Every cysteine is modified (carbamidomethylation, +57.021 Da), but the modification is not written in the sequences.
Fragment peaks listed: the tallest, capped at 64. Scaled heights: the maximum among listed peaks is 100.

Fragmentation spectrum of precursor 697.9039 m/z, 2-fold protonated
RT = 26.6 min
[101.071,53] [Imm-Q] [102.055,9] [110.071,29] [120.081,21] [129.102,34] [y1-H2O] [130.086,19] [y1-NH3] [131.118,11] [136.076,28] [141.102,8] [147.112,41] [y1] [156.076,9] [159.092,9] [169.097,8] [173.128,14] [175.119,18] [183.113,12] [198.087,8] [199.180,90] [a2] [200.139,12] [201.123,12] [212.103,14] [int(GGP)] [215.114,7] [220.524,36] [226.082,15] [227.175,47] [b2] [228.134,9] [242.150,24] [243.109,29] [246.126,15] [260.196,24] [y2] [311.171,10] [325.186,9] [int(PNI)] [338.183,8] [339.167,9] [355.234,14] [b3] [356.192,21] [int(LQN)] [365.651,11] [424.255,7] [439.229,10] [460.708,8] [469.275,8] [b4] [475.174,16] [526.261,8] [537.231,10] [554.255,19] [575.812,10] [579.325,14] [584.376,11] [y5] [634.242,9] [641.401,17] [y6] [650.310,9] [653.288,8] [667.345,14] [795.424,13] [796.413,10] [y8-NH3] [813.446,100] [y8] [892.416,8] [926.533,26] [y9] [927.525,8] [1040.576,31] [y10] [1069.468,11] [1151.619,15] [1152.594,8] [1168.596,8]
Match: ILQNLN[+0.9840]GGPNIIK 90%
Chemical formula: C62H107N17O19 | Calculated monoisotopic mass: 1393.7929 Da | Explained intensity: 49% | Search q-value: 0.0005 | Taxon: Plasmodium falciparum

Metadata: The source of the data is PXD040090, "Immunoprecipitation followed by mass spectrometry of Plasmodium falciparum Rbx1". The sample was taken from Plasmodium falciparum 3D7. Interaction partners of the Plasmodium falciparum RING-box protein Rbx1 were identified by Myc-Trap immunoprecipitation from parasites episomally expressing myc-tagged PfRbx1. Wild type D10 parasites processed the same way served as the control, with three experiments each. The sample: genotype: episomal PfRbx1-myc expression; treatment: Myc-Trap immunoprecipitation; extract: anti-Myc immunoprecipitate eluate. Protease for the digest: trypsin. The measurements used Q Exactive HF as the mass spectrometer and HCD for fragmentation.